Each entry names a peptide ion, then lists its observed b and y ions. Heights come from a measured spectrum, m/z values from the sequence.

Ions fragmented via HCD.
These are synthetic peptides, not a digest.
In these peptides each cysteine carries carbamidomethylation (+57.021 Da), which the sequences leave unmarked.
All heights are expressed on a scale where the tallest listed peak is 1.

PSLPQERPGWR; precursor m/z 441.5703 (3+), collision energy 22
175.119 [0.017] "y1+"
185.092 [0.137] "b2+"
258.140 [0.005] "y4++"
298.176 [0.061] "b3+"
336.190 [0.017] "y5++"
400.712 [0.006] "y6++"
404.719 [0.011] "b7++"
418.220 [0.004] "y3+"
464.741 [0.015] "y7++"
513.267 [0.871] "y8++"
515.273 [0.023] "y4+"
569.809 [0.435] "y9++"
574.796 [0.007] "b10++"
613.325 [1.000] "y10++"
671.374 [0.005] "y5+"

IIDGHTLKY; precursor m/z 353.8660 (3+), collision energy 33
182.081 [1.000] "y1+"
227.175 [0.026] "b2+"
310.176 [0.424] "y2+"
331.187 [0.093] "y5++"
359.698 [0.104] "y6++"
417.211 [0.173] "y7++"
423.260 [0.058] "y3+"
473.753 [0.036] "y8++"
524.308 [0.077] "y4+"
637.330 [0.061] "b6+"
661.367 [0.047] "y5+"
718.388 [0.101] "y6+"
833.415 [0.200] "y7+"

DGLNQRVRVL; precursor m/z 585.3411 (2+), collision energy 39
132.102 [0.051] "y1+"
173.056 [0.060] "b2+"
231.170 [0.053] "y2+"
286.140 [0.075] "b3+"
321.724 [0.011] "y5++"
342.675 [0.007] "b6++"
385.753 [0.034] "y6++"
387.271 [0.104] "y3+"
400.183 [0.026] "b4+"
442.775 [0.027] "y7++"
470.260 [0.160] "b8++"
486.340 [0.143] "y4+"
499.317 [0.018] "y8++"
527.828 [1.000] "y9++"
642.441 [0.007] "y5+"
684.342 [0.042] "b6+"
770.500 [0.004] "y6+"
783.411 [0.019] "b7+"
884.542 [0.007] "y7+"

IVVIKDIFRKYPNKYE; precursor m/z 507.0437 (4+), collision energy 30
148.060 [0.061] "y1+"
213.160 [0.387] "b2+"
311.124 [0.125] "y2+"
312.228 [0.041] "b3+"
325.661 [0.033] "y5++"
407.193 [0.007] "y6++"
439.219 [0.024] "y3+"
453.247 [0.074] "y10+++"
491.589 [0.009] "y11+++"
534.288 [0.225] "y12+++"
549.291 [0.014] "y8++"
553.262 [0.008] "y4+"
571.982 [0.353] "y13+++"
605.005 [1.000] "y14+++"
622.825 [0.037] "y9++"
626.705 [0.006] "b15+++"
638.028 [0.468] "y15+++"
650.314 [0.076] "y5+"
668.434 [0.019] "b6+"
679.367 [0.085] "y10++"
736.880 [0.253] "y11++"
800.928 [0.457] "y12++"
813.378 [0.014] "y6+"
857.470 [0.163] "y13++"
907.004 [0.016] "y14++"
941.473 [0.006] "y7+"

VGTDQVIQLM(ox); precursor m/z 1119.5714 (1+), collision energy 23
166.053 [0.008] "y1+"
279.137 [0.029] "y2+"
407.196 [0.070] "y3+"
501.230 [0.035] "b5+"
520.280 [0.124] "y4+"
600.299 [0.114] "b6+"
619.348 [0.034] "y5+"
713.383 [0.260] "b7+"
747.407 [0.020] "y6+"
841.441 [0.336] "b8+"
954.525 [1.000] "b9+"
963.482 [0.009] "y8+"

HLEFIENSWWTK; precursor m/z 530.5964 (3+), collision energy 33
147.113 [0.172] "y1+"
248.160 [0.243] "y2+"
251.150 [0.429] "b2+"
320.676 [0.009] "b5++"
354.179 [0.010] "y5++"
380.193 [0.306] "b3+"
434.240 [0.330] "y3+"
485.735 [0.016] "b8++"
527.261 [1.000] "b4+"
620.319 [0.170] "y4+"
640.345 [0.365] "b5+"
707.351 [0.187] "y5+"
769.388 [0.138] "b6+"
821.394 [0.274] "y6+"
883.431 [0.039] "b7+"
950.437 [0.135] "y7+"
970.463 [0.024] "b8+"

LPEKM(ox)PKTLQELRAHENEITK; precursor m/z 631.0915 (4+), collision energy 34
147.113 [0.760] "y1+"
211.144 [0.145] "b2+"
248.160 [0.793] "y2+"
340.187 [0.044] "b3+"
361.245 [0.128] "y3+"
468.282 [0.031] "b4+"
471.260 [0.099] "b8++"
489.923 [0.044] "y12+++"
490.287 [0.055] "y4+"
527.618 [0.049] "y13+++"
551.312 [0.059] "b14+++"
603.999 [0.048] "y15+++"
604.330 [0.122] "y5+"
605.831 [0.475] "y10++"
636.350 [0.139] "y16+++"
640.012 [0.048] "b16+++"
670.352 [0.172] "y11++"
678.026 [0.112] "b17+++"
685.362 [0.294] "y17+++"
721.041 [0.274] "b18+++"
728.060 [0.422] "y18+++"
733.373 [0.112] "y6+"
734.381 [0.360] "y12++"
771.074 [0.327] "y19+++"
790.923 [0.281] "y13++"
803.425 [1.000] "y20+++"
841.447 [0.474] "y14++"
954.021 [0.782] "y16++"
1027.539 [0.125] "y17++"
1081.057 [0.065] "b18++"

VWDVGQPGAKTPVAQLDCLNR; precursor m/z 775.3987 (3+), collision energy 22
175.119 [0.015] "y1+"
286.155 [0.295] "b2+"
289.162 [0.019] "y2+"
339.155 [0.004] "y5++"
395.697 [0.010] "y6++"
401.182 [0.332] "b3+"
402.246 [0.012] "y3+"
459.727 [0.032] "y7++"
495.245 [0.041] "y8++"
500.250 [0.131] "b4+"
557.272 [0.047] "b5+"
562.277 [0.053] "y4+"
570.296 [0.055] "b11++"
593.306 [0.113] "y10++"
618.822 [0.016] "b12++"
643.830 [0.021] "y11++"
668.356 [0.042] "b13++"
677.304 [0.157] "y5+"
685.330 [0.279] "b6+"
703.875 [0.037] "b14++"
707.877 [0.039] "y12++"
743.396 [0.024] "y13++"
767.904 [0.067] "b15++"
771.906 [0.030] "y14++"
782.383 [0.011] "b7+"
790.388 [0.100] "y6+"
820.433 [1.000] "y15++"
824.446 [0.058] "b16++"
881.960 [0.018] "b17++"
884.462 [0.059] "y16++"
910.442 [0.019] "b9+"
912.973 [0.428] "y17++"
918.446 [0.060] "y7+"
962.507 [0.146] "y18++"
989.483 [0.087] "y8+"
1020.021 [0.456] "y19++"
1088.552 [0.008] "y9+"
1113.060 [0.030] "y20++"
1139.584 [0.039] "b11+"
1185.604 [0.060] "y10+"
1286.652 [0.013] "y11+"
1335.706 [0.015] "b13+"
1406.743 [0.013] "b14+"

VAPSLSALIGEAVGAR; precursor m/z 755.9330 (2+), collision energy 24
171.113 [0.033] "b2+"
175.119 [0.018] "y1+"
268.166 [0.012] "b3+"
303.178 [0.054] "y3+"
355.198 [0.016] "b4+"
402.246 [0.024] "y4+"
468.282 [0.034] "b5+"
473.283 [0.035] "y5+"
555.314 [0.019] "b6+"
602.326 [0.050] "y6+"
626.351 [0.034] "b7+"
659.347 [0.306] "y7+"
670.880 [1.000] "y14++"
706.399 [0.062] "y15++"
739.435 [0.082] "b8+"
772.431 [0.146] "y8+"
852.519 [0.068] "b9+"
885.515 [0.127] "y9+"
909.540 [0.018] "b10+"
956.552 [0.086] "y10+"
1038.583 [0.021] "b11+"
1043.584 [0.167] "y11+"
1156.668 [0.037] "y12+"
1243.700 [0.022] "y13+"
1340.753 [0.032] "y14+"